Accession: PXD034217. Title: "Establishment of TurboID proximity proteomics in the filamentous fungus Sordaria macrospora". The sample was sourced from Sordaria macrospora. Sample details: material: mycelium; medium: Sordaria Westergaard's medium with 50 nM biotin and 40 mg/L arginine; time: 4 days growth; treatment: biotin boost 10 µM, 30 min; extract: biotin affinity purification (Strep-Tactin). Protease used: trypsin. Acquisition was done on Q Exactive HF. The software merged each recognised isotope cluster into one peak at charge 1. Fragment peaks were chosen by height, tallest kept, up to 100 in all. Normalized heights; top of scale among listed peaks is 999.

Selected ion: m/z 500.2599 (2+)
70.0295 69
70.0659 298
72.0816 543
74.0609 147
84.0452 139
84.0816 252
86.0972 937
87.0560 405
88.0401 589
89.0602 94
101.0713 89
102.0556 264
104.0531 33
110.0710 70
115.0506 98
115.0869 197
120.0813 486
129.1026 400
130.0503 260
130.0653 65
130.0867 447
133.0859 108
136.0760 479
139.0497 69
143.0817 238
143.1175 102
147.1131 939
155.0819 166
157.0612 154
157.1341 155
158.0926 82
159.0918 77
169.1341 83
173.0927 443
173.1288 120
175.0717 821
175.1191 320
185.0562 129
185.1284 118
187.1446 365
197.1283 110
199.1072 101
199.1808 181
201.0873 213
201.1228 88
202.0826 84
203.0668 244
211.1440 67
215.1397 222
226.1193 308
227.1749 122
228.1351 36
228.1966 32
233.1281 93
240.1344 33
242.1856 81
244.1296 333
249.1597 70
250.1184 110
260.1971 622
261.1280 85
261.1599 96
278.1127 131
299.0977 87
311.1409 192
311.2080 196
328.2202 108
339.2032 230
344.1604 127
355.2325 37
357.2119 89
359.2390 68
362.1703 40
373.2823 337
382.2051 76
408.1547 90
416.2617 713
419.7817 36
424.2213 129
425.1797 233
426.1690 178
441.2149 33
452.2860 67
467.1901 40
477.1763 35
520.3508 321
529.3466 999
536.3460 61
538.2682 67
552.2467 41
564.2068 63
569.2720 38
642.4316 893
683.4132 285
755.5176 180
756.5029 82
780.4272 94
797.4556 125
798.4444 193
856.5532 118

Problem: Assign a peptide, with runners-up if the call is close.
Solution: DSNYFLLK (confident, 99%)

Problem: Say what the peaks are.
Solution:
| m/z | ion |
|---|---|
| 84.0816 | immonium K-17 |
| 86.0972 | immonium L/I |
| 87.0560 | immonium N |
| 88.0401 | a1 |
| 120.0813 | immonium F |
| 129.1026 | y1-18 |
| 130.0867 | y1-17 |
| 136.0760 | immonium Y |
| 147.1131 | y1 |
| 175.0717 | a2 |
| 185.0562 | b2-18 |
| 203.0668 | b2 |
| 242.1856 | y2-18 |
| 260.1971 | y2 |
| 299.0977 | b3-18 |
| 373.2823 | y3 |
| 424.2213 | int. YFL |
| 425.1797 | int. NYF |
| 520.3508 | y4 |
| 538.2682 | int. NYFL |
| 683.4132 | y5 |
| 780.4272 | y6-17 |
| 797.4556 | y6 |

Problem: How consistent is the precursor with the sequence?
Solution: The calculated value is m/z 500.2609, and the resulting error is -2.0 ppm.

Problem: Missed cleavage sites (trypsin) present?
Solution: Zero missed sites.